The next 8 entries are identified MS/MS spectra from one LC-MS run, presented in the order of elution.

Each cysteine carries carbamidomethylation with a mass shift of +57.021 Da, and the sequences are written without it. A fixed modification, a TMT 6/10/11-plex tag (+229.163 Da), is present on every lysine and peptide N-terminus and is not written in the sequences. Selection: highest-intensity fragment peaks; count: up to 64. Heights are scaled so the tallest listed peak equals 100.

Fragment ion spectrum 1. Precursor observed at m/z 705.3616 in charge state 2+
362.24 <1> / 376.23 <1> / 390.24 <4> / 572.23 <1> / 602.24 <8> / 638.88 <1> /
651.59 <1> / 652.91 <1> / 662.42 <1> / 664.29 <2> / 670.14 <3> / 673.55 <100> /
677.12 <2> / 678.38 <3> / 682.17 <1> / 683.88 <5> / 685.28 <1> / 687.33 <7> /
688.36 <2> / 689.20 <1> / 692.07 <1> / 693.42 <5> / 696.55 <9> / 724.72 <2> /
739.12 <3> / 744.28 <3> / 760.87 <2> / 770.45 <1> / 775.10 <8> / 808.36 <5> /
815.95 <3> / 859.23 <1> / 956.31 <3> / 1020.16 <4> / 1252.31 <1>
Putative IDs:
- CPDGEVM(ox)K | fairly confident, 90%
Modified residues: oxidation on M7 | Calculated monoisotopic mass: 1408.7096 Da | Explained intensity: 13% | Protein match: CCN family member 2 (CCN2, P29279)
Ion assignments:
- b1, 390.24
- b3, 602.24
- prec-H2O(2+), 696.55
- y5, 808.36

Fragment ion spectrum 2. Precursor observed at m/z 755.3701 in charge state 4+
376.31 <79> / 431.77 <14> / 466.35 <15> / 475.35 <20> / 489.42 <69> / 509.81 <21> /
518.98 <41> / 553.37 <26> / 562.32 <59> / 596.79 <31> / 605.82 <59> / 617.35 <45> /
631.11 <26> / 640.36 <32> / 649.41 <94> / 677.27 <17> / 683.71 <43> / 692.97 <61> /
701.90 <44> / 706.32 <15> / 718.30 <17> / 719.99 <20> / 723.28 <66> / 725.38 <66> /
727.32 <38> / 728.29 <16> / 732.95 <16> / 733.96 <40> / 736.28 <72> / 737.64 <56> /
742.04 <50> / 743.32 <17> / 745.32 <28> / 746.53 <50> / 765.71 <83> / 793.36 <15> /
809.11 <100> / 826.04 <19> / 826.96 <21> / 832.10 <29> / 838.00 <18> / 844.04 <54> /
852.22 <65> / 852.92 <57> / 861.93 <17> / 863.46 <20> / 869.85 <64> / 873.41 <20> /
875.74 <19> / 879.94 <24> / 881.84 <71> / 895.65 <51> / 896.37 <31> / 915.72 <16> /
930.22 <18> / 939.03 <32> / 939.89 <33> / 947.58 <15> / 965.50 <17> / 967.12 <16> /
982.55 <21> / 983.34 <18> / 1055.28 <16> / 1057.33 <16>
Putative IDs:
- M(ox)AEESSSSSSSSSPTAATSQQQQLK | confident, 99%
Modified residues: oxidation on M1 | Calculated monoisotopic mass: 3017.4501 Da | Explained intensity: 29% | Protein match: Cullin-4B (CUL4B, Q13620)
Ion assignments:
- y1, 376.31
- y2, 489.42
- y3, 617.35
- y9(2+), 631.11
- b12(2+), 701.90
- b4, 706.32
- b13(2+) or y4, 745.32
- y12(2+), 765.71
- b5, 793.36
- y13(2+), 809.11
- y14(2+), 852.92
- y5, 873.41
- b16(2+), 879.94
- y15(2+), 896.37
- b17(2+), 915.72
- y16(2+), 939.89

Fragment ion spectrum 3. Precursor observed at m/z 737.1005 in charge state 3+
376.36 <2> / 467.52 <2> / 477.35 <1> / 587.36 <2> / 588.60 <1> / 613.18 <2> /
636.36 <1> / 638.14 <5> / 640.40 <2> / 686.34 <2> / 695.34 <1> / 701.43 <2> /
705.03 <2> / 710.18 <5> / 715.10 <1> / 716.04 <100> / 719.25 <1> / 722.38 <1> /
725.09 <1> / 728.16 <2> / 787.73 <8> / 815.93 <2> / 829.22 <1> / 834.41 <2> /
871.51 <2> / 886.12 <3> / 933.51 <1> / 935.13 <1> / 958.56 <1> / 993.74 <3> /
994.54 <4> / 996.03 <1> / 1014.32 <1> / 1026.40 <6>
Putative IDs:
- SATM(ox)PSDVLEVTKK | fairly confident, 90%
Modified residues: oxidation on M4 | Calculated monoisotopic mass: 2208.2644 Da | Explained intensity: 9% | Protein match: Eukaryotic initiation factor 4A-I (EIF4A1, P60842)
Ion assignments:
- y4(2+), 467.52
- y7(2+), 638.14
- y10(2+), 787.73

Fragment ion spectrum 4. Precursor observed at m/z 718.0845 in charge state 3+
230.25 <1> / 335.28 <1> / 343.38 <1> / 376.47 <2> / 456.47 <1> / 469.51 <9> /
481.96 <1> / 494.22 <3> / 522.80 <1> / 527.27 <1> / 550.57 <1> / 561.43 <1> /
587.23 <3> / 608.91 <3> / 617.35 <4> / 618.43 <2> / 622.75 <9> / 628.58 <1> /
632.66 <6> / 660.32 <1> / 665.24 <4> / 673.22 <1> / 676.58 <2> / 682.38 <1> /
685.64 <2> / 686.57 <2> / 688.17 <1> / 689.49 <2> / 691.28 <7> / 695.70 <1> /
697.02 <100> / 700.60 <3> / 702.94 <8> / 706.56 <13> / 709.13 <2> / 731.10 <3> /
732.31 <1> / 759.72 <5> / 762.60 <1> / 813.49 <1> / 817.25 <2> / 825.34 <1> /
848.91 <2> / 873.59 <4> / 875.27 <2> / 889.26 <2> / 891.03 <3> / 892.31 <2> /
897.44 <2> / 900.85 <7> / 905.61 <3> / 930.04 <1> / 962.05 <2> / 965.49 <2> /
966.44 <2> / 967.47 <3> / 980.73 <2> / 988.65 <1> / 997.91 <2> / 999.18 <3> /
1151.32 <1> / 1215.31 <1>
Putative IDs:
- ILATM(ox)NPGGDFGKK | fairly confident, 90%
Modified residues: oxidation on M5 | Calculated monoisotopic mass: 2151.2330 Da | Explained intensity: 7% | Protein match: Midasin (MDN1, Q9NU22)
Ion assignments:
- y4(2+), 469.51
- y8(2+), 632.66
- y13(2+), 905.61

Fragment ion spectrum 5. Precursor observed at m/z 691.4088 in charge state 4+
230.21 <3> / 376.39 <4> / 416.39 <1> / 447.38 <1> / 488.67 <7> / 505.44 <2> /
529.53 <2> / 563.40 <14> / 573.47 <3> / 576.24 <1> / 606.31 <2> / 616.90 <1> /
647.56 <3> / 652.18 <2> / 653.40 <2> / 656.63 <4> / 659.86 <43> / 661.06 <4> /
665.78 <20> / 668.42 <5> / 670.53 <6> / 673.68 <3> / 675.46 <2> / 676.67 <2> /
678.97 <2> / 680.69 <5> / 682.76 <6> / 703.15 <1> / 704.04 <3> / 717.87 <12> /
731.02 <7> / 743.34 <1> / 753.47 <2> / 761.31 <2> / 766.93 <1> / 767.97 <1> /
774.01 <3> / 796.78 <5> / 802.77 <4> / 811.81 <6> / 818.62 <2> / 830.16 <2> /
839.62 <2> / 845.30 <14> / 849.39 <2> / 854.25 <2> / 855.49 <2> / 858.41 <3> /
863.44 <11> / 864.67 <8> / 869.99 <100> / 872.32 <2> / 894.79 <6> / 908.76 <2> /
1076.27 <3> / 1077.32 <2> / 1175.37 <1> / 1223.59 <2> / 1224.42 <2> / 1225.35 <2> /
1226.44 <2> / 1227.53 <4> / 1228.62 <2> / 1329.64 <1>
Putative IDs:
- TLESTWEKPQELKEK | confident, 99%
Modified residues: only the fixed ones | Calculated monoisotopic mass: 2761.6037 Da | Explained intensity: 21% | Protein match: Transcription elongation regulator 1 (TCERG1, O14776)
Ion assignments:
- y1, 376.39
- y8(3+), 563.40
- b3, 573.47
- y7(2+), 665.78
- b8(2+), 717.87
- y13(3+), 774.01
- b10(2+), 830.16
- y3-NH3, 845.30
- b11(2+), 894.79

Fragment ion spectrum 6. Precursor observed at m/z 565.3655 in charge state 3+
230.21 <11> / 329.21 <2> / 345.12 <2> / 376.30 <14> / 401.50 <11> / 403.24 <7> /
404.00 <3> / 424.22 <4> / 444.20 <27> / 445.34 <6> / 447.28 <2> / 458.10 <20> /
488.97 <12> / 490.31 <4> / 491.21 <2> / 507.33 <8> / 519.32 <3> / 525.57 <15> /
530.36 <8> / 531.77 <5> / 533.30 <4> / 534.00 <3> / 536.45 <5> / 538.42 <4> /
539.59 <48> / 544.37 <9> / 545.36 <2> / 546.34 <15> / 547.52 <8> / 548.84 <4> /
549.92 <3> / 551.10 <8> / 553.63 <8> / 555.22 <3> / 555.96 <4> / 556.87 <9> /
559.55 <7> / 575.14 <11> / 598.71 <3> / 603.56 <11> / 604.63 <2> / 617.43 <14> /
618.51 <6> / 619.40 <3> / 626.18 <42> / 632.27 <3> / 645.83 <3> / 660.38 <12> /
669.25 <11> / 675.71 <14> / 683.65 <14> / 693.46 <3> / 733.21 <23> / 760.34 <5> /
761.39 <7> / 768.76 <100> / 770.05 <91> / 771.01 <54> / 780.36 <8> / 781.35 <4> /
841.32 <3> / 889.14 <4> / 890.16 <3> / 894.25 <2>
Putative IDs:
- VDKLYAGLK | confident, 99%
Modified residues: only the fixed ones | Calculated monoisotopic mass: 1693.0747 Da | Explained intensity: 36%
Ion assignments:
- b1, 329.21
- y1, 376.30
- b3(2+), 401.50
- b2, 444.20
- b2+i, 445.34
- y6(2+), 447.28
- b4(2+), 458.10
- b5-H2O(2+), 530.36
- b5(2+), 539.59
- y3, 546.34
- b6(2+), 575.14
- b7(2+), 603.56
- y4, 617.43
- y4+i, 618.51
- y7(2+), 626.18
- b8(2+), 660.38
- y8(2+), 683.65
- y5, 780.36
- y5+i, 781.35

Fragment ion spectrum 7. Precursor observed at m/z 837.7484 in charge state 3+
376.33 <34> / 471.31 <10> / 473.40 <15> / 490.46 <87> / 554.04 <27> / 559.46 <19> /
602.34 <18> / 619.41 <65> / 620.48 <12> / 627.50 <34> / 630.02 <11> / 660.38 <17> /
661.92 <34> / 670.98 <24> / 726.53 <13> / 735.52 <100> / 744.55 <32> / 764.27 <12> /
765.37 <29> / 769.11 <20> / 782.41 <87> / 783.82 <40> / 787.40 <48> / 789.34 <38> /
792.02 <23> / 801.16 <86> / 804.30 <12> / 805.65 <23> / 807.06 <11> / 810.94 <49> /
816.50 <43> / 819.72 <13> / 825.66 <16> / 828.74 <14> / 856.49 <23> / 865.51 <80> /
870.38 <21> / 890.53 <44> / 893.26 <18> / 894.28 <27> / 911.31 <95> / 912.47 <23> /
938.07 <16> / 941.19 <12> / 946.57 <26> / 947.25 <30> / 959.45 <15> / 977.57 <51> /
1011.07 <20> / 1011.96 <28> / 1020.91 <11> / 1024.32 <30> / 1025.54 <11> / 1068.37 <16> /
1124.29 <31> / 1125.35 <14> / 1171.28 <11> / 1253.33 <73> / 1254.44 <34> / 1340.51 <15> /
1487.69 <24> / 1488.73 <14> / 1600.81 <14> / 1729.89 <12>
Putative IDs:
- ESLTETSFESM(ox)IEYENK | confident, 99%
Modified residues: oxidation on M11 | Calculated monoisotopic mass: 2510.2140 Da | Explained intensity: 65% | Protein match: Reticulon-4 (RTN4, Q9NQC3)
Ion assignments:
- y1, 376.33
- y2, 490.46
- b8-H2O(2+), 554.04
- b3, 559.46
- y3-NH3, 602.34
- y3, 619.41
- y3+i, 620.48
- b9(2+), 627.50
- y8(2+), 630.02
- b4, 660.38
- b10-H2O(2+), 661.92
- b10(2+), 670.98
- b11-H2O(2+), 735.52
- b11(2+), 744.55
- y4-NH3, 765.37
- y4, 782.41
- b5, 789.34
- b12-H2O(2+), 792.02
- b12(2+), 801.16
- b13-H2O(2+), 856.49
- b13(2+), 865.51
- b6, 890.53
- y5, 911.31
- y5+i, 912.47
- b14-H2O(2+), 938.07
- b14(2+), 947.25
- b7-H2O, 959.45
- b7, 977.57
- y6, 1024.32
- b10, 1340.51
- b11, 1487.69
- b11+i, 1488.73
- b12, 1600.81
- b13, 1729.89

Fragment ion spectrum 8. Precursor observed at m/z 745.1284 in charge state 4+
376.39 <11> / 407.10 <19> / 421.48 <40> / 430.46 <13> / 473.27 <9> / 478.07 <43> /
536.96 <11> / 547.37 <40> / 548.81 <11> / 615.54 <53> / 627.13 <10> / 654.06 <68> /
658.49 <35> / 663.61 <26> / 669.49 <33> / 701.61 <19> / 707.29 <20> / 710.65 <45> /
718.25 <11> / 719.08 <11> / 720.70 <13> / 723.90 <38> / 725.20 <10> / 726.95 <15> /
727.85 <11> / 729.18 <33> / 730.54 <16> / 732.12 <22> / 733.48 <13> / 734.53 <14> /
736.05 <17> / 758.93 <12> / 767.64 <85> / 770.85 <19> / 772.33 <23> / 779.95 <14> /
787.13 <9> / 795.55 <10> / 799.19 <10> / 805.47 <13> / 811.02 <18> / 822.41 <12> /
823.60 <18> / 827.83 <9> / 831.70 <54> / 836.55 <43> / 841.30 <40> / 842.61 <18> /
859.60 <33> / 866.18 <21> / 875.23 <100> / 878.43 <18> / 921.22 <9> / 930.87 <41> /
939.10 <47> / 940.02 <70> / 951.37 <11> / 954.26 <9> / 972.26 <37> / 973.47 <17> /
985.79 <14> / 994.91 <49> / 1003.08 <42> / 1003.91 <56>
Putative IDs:
- MADPQSIQESQNLSM(ox)FLANHNK | confident, 99%
Modified residues: oxidation on M15 | Calculated monoisotopic mass: 2976.4839 Da | Explained intensity: 37% | Protein match: Cytoplasmic FMR1-interacting protein 1 (CYFIP1, Q7L576)
Ion assignments:
- y1, 376.39
- y2-NH3, 473.27
- y7(2+), 536.96
- b3, 547.37
- y9(2+), 654.06
- y15(3+), 669.49
- y10(2+), 710.65
- y11(2+), 767.64
- b5, 772.33
- b12(2+), 779.95
- y12(2+), 831.70
- b13(2+), 836.55
- b6, 859.60
- y13(2+), 875.23
- y15(2+), 1003.91

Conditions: The origin of the sample is Homo sapiens. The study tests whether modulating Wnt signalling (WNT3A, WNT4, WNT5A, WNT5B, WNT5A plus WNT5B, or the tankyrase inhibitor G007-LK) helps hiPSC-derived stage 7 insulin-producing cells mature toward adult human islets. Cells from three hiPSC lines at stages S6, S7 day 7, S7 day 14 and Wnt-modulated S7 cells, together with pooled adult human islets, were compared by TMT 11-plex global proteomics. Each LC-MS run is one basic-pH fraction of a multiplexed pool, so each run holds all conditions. Sample conditions: run type: fraction series; material: hiPSC-derived pancreatic endocrine cells and adult pancreatic islets (mixed in TMT pool); extract: basic pH reversed-phase peptide fraction. The peptides come from proteins digested with trypsin. Acquisition: CID on Orbitrap Fusion. MS2 resolution: low (0.5 m/z tolerance).